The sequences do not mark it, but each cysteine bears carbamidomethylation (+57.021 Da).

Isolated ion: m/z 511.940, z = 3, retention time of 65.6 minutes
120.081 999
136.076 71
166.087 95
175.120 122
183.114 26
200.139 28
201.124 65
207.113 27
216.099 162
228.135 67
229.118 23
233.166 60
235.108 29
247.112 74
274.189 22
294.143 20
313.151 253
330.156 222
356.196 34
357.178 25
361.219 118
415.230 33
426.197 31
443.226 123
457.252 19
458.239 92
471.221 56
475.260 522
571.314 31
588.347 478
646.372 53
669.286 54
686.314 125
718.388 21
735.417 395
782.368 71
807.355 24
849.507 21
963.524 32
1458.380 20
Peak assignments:
120.081,immonium F
475.260,y4
588.347,y5
735.417,y6
216.099,b2
686.314,b6
443.226,b4
175.120,y1
361.219,y3
458.239,y4-NH3
782.368,b7-NH3
228.135,int NL
201.124,int DL-CO
471.221,int NLQD
669.286,b6-NH3
356.196,int QNL
415.230,a4
963.524,y8
426.197,b4-NH3
200.139,int NL-CO
357.178,int LQD
229.118,int DL
274.189,y2
718.388,y6-NH3
457.252,y4-H2O
Hits:
#1 SQNLQDLFLNSVR (secure, 99%)
Modifications: none; Formula: C66H108N20O22; Share of listed intensity explained: 78%; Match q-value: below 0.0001; Observed mass: 1532.798 Da; Order not shown by the fragments: S1-Q2, N3-L4

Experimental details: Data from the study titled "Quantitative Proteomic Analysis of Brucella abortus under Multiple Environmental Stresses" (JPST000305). Biological source: Brucella abortus. Cells were washed, sonicated in lysis buffer, then proteins were reduced, alkylated and trypsin-digested in solution. Nano-LC C18, 195 min gradient, Q Exactive HF, data-dependent top-15 HCD, label-free quantification with Proteome Discoverer/SEQUEST. Recorded for this sample: strain: 104-M; material: cells. Digestion protease: trypsin.